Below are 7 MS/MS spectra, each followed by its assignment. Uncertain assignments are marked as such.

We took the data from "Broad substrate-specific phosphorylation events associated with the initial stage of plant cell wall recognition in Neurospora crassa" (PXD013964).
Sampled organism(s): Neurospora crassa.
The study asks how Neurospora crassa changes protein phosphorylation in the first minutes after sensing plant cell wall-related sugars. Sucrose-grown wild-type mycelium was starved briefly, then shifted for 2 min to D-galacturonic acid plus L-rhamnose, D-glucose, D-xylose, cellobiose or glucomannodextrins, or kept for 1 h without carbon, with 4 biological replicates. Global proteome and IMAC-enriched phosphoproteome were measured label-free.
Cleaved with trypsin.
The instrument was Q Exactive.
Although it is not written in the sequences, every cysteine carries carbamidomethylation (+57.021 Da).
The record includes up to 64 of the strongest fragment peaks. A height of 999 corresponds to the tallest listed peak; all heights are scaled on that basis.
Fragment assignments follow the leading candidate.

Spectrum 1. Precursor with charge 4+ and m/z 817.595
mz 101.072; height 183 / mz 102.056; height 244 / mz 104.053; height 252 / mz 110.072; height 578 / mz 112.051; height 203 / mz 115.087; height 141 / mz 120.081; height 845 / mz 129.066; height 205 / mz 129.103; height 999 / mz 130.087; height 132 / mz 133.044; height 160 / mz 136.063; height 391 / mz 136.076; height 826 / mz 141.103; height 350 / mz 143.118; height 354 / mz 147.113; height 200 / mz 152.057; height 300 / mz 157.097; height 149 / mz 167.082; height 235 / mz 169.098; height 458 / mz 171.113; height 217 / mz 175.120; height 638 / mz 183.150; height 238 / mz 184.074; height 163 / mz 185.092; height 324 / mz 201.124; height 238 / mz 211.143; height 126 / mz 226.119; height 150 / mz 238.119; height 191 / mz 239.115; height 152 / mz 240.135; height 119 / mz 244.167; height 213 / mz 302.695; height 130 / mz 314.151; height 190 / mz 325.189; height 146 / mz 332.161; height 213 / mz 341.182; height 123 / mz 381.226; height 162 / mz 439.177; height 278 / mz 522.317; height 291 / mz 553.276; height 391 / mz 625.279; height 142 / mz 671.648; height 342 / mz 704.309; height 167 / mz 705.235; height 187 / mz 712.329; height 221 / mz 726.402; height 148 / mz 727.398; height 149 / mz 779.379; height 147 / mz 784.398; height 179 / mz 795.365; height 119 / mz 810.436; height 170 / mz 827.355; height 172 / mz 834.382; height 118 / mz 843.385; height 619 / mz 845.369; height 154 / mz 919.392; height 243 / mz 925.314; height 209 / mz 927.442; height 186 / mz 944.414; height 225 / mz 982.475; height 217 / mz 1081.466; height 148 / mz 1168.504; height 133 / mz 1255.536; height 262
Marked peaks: 101.072 [immonium Q], 102.056 [immonium E], 104.053 [immonium M], 110.072 [immonium H], 120.081 [immonium F], 133.044 [immonium C(cam)], 136.076 [immonium Y], 175.120 [y1], 239.115 [b2], 332.161 [int. PAY], 439.177 [b4-H2O], 553.276 [y4], 625.279 [b6], 827.355 [y21+++], 834.382 [y14-H2O++], 843.385 [y14++], 845.369 [b8], 927.442 [y16++], 944.414 [y7], 1081.466 [y8], 1168.504 [y9], 1255.536 [y10]
Shortlist:
1. HTSMPAYGLECS[Phospho]PAPSFVSSHFEDYSQR (more likely than not)
2. HTS[Phospho]MPAYGLECSPAPSFVSSHFEDYSQR (less likely)
Protein: Transcription factor MST12 (pp-1, Q1K623)
Observed mass: 3266.351 Da

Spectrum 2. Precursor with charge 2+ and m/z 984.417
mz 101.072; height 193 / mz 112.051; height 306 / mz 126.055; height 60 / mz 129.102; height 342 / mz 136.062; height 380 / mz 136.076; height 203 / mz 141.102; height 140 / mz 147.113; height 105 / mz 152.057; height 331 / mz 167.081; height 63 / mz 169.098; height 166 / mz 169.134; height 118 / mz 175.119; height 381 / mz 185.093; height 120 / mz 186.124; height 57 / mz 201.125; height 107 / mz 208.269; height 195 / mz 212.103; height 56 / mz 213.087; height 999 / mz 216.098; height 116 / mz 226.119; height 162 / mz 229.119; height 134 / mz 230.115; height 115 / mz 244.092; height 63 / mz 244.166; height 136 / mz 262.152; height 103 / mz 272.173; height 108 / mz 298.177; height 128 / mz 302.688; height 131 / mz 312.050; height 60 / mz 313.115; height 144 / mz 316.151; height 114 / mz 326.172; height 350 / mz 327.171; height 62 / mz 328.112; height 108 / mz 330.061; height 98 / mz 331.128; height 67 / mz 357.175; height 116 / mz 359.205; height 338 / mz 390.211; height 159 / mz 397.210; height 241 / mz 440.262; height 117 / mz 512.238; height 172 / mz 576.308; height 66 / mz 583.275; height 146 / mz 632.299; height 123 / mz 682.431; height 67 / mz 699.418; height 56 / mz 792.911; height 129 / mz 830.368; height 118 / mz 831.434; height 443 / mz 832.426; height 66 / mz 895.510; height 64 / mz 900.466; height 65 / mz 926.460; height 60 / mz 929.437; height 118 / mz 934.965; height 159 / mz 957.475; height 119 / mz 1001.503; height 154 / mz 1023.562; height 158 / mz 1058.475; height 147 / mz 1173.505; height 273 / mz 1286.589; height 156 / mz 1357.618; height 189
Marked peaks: 175.119 [y1], 262.152 [y2], 326.172 [int. PDI], 359.205 [y3], 397.210 [int. PDIA], 512.238 [b5], 583.275 [b6], 632.299 [y6], 830.368 [y8-H3PO4], 929.437 [y9-H3PO4], 1058.475 [y10-H3PO4], 1173.505 [y11-H3PO4], 1286.589 [y12-H3PO4], 1357.618 [y13-H3PO4]
Shortlist:
1. ADPDIAIDEVS[Phospho]ESGEPSR as its M+1 isotope (highly likely)
Modifications: phosphorylation on S11
Calculated monoisotopic mass: 1965.8205 Da
Matched intensity: 27%
Observed mass: 1966.819 Da (M+1 peak)

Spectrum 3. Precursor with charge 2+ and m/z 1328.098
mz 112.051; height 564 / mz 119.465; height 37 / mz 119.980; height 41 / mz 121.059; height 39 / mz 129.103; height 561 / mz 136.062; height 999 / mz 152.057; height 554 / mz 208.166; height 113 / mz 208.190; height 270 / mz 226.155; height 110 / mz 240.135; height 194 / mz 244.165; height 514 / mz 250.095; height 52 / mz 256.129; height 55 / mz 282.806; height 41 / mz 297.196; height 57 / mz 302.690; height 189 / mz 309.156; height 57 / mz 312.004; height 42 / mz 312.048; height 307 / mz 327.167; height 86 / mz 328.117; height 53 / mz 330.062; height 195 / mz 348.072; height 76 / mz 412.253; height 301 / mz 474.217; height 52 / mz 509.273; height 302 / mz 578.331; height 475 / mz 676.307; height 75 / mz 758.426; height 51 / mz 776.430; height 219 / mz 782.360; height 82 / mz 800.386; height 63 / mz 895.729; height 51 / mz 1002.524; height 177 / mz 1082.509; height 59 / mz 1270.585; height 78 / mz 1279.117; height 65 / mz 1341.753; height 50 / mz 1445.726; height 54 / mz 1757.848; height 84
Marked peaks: 129.103 [y1-H2O], 226.155 [y2-H2O], 244.165 [y2], 256.129 [int. PAS], 327.167 [int. PASA], 328.117 [b3-H2O], 412.253 [y4], 474.217 [b4], 578.331 [y6-H3PO4], 676.307 [y6], 776.430 [y8-H3PO4], 782.360 [b8-H2O], 800.386 [b8], 1002.524 [y10-H3PO4], 1082.509 [y10-H2O], 1279.117 [prec-H3PO4++], 1445.726 [y15-H3PO4], 1757.848 [y18-H3PO4]
Shortlist:
1. ESEKPASAPTNGASNNPEPTPS[Phospho]PAPK (highly likely)
Modifications: phosphorylation on S22
Calculated monoisotopic mass: 2654.1861 Da
Matched intensity: 41%
Protein: Ser/Thr protein phosphatase (NCU09861, V5IL20)
Observed mass: 2654.181 Da

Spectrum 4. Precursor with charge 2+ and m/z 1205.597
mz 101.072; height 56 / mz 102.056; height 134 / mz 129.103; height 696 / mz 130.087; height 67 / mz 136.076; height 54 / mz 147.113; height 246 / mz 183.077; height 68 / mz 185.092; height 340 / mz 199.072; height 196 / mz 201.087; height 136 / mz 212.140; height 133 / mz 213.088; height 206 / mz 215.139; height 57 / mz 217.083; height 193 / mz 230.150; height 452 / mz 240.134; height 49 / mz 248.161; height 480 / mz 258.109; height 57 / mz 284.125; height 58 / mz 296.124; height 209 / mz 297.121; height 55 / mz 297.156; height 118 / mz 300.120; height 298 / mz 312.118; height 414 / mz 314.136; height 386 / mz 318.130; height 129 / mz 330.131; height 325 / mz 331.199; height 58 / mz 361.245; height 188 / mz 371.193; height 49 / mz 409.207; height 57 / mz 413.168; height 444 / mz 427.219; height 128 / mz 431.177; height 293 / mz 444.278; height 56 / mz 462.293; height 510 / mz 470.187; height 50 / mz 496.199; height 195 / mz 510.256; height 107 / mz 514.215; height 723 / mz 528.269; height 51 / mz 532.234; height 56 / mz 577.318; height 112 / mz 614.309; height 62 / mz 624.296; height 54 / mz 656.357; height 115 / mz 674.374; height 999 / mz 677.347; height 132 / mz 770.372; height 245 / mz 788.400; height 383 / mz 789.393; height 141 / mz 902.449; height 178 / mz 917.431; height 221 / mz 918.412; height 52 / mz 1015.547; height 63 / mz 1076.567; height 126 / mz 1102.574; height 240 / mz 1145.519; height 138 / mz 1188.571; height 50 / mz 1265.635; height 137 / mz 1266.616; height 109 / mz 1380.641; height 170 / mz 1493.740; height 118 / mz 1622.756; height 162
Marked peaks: 101.072 [immonium Q], 102.056 [immonium E], 129.103 [y1-H2O], 130.087 [y1-NH3], 136.076 [immonium Y], 147.113 [y1], 183.077 [b2-H2O], 185.092 [int. PD-CO], 199.072 [int. SE-H2O], 201.087 [b2], 213.088 [int. PD], 215.139 [int. TL], 217.083 [int. SE], 230.150 [y2-H2O], 248.161 [y2], 258.109 [int. QE], 296.124 [int. PDT-H2O], 300.120 [int. SET-H2O], 312.118 [b3-H2O], 314.136 [int. PDT], 318.130 [int. SET], 330.131 [b3], 331.199 [int. TTK], 361.245 [y3], 371.193 [int. QEI], 413.168 [b4-H2O], 427.219 [int. PDTL], 431.177 [b4], 444.278 [y4-H2O], 462.293 [y4], 514.215 [b5-H2O], 528.269 [int. PDTLT], 532.234 [b5], 577.318 [y5], 656.357 [y6-H2O], 674.374 [y6], 770.372 [b7-H2O], 902.449 [y8], 917.431 [b8], 1015.547 [y9], 1102.574 [y10], 1145.519 [b10], 1265.635 [y11], 1493.740 [y13], 1622.756 [b14]
Shortlist:
1. [Acetyl]-ASETTKQEIDYSLNNPDTLTK (highly likely)
Modifications: acetylation on the N-terminus
Calculated monoisotopic mass: 2409.1547 Da
Matched intensity: 83%
Protein: Curved DNA-binding protein (NCU00422, U9W548)
Observed mass: 2409.179 Da

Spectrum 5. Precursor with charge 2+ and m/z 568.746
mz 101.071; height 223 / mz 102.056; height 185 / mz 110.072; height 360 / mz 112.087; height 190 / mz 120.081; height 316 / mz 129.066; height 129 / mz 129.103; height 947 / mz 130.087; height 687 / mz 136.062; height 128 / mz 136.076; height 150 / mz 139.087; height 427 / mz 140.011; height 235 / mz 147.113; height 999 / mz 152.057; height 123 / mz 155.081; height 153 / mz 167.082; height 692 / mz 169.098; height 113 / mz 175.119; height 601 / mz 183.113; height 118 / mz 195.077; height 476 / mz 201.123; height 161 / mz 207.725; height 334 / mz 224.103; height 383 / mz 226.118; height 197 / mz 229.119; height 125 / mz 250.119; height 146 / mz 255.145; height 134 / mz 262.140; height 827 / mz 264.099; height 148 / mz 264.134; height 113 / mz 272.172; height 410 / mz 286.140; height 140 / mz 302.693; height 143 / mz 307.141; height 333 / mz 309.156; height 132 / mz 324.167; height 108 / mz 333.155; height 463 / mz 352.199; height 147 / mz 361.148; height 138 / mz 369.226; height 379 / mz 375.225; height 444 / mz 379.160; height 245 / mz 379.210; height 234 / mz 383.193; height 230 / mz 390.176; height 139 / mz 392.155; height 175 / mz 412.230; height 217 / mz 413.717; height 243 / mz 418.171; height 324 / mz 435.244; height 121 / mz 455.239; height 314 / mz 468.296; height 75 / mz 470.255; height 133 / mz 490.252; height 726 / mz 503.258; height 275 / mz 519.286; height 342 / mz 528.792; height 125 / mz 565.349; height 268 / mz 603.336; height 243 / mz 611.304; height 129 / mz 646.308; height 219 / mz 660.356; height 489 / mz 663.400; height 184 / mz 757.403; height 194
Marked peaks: 101.071 [immonium Q], 129.103 [y1-H2O], 130.087 [y1-NH3], 147.113 [y1], 195.077 [b2-H2O], 262.140 [y2], 286.140 [int. GID], 375.225 [y3], 379.160 [b4-H3PO4], 379.210 [y7++], 383.193 [int. PGID], 413.717 [y8-H3PO4++], 490.252 [y4], 603.336 [y5], 611.304 [int. PGIDLD], 660.356 [y6], 757.403 [y7]
Shortlist:
1. [Gln->pyro-Glu]-QTS[Phospho]PGIDLDK (more likely than not)
2. [Gln->pyro-Glu]-QT[Phospho]SPGIDLDK (less likely)
Protein: Ribosome biogenesis protein Alb1 (NCU01458, A3RNI0)
Observed mass: 1135.477 Da

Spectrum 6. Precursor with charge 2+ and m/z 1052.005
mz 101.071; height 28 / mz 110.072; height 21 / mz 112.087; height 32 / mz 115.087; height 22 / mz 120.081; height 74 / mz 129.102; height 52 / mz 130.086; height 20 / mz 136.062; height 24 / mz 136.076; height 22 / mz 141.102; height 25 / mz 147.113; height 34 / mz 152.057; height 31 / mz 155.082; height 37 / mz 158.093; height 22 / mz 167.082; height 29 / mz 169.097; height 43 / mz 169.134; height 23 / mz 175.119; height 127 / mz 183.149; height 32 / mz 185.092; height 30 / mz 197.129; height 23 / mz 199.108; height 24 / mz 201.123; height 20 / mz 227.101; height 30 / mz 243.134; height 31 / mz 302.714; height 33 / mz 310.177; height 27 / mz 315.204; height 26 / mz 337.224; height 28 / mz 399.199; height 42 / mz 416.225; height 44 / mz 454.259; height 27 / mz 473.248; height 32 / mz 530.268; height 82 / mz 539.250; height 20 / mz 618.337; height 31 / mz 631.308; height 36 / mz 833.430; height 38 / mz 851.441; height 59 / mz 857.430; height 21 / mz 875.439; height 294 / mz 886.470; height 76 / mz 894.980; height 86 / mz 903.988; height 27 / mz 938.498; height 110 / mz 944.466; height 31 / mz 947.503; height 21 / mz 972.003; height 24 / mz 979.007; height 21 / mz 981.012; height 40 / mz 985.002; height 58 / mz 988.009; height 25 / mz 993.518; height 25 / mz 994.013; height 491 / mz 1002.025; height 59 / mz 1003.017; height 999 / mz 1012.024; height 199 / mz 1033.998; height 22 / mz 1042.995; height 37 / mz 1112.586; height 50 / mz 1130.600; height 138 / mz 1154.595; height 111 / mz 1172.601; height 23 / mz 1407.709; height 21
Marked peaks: 112.087 [immonium R-NH3], 120.081 [immonium F], 155.082 [int. PG], 158.093 [y1-NH3], 167.082 [int. SP-H2O], 175.119 [y1], 185.092 [int. SP], 399.199 [y4-NH3], 416.225 [y4], 473.248 [y5], 530.268 [y6], 631.308 [y7], 833.430 [b9-H2O], 851.441 [b9], 857.430 [y9-H2O], 875.439 [y9], 894.980 [y19-H3PO4++], 938.498 [y20-H3PO4++], 944.466 [y10-H3PO4], 1003.017 [prec-H3PO4++], 1042.995 [prec-H2O++], 1130.600 [b12-H3PO4], 1154.595 [y12-H3PO4]
Shortlist:
1. ESPGPLGGRPLS[Phospho]PFTGGPGSR (almost certain)
Modifications: phosphorylation on S12
Calculated monoisotopic mass: 2101.9946 Da
Matched intensity: 57%
Protein: mRNA 3'-end-processing protein rna-14 (rna-14, Q7S1Y0)
Observed mass: 2101.995 Da

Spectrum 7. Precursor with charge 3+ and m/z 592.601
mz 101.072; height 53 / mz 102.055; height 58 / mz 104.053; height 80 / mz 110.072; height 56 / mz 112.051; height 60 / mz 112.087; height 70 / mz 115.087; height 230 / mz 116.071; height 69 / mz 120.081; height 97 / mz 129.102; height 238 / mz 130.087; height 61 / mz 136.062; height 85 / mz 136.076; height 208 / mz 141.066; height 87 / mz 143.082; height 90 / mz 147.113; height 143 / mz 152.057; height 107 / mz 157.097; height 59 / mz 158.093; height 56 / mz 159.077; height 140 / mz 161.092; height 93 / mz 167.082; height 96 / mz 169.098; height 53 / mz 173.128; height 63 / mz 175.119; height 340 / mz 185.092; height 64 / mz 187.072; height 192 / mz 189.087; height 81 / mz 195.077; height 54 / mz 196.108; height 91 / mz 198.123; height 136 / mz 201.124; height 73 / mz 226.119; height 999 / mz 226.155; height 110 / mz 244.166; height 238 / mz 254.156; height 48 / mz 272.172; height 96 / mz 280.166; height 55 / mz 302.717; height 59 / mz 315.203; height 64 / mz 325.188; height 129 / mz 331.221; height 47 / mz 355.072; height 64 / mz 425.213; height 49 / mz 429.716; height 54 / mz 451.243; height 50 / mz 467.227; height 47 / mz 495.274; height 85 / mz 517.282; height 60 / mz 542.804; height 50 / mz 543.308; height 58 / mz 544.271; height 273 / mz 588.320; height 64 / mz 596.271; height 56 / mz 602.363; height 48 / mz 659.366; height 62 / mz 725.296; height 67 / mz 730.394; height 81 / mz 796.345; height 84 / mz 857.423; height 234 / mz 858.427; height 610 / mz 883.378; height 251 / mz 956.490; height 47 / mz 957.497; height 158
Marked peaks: 104.053 [immonium M], 129.102 [y1-H2O], 130.087 [y1-NH3], 147.113 [y1], 161.092 [a2], 189.087 [b2], 226.155 [y2-H2O], 244.166 [y2], 315.203 [y3], 517.282 [y5], 588.320 [y6], 730.394 [y8]
Shortlist:
1. TSTSSTTAS[Phospho]AAAAAAMAPK (less likely)
2. TSTS[Phospho]STTASAAAAAAMAPK (less likely)
3. TSTSS[Phospho]TTASAAAAAAMAPK (less likely)
4. TST[Phospho]SSTTASAAAAAAMAPK (less likely)
Observed mass: 1774.781 Da